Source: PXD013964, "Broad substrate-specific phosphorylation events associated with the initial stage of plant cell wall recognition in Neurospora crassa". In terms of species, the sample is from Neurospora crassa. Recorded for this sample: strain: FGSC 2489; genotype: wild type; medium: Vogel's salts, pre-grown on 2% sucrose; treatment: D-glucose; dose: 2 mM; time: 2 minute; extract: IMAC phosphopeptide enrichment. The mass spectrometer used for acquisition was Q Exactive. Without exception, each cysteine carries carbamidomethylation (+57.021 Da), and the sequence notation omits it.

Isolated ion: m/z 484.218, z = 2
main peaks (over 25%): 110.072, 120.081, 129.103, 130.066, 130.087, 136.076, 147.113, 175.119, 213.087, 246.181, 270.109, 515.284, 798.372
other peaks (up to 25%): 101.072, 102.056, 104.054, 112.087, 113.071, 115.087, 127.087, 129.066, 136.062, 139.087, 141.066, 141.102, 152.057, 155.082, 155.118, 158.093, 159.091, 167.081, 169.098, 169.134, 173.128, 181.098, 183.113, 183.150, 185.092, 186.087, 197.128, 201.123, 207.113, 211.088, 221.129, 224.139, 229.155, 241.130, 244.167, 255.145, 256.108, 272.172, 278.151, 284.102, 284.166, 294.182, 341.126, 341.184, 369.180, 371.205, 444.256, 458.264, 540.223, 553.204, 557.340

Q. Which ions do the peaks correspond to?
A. 147.113 y_1 +K, 246.181 y_2 +V, 458.264 y_4 +PD, 515.284 y_5 +G, 129.103 y_1-H2O, 130.087 y_1-NH3, 229.155 y_2-NH3, 221.129 y_4-NH3^2, 169.098 b_2-H3PO4, 270.109 internal GPD, 369.180 internal GPDV, 159.091 imm(W)

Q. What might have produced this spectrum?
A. VS[Phospho]WGPDVK - 99%

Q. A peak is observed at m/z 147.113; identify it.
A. Ion y_1 is the peak at m/z 147.113: the last residue (K), charge 1+.

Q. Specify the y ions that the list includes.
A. y1, y2, y4 and y5.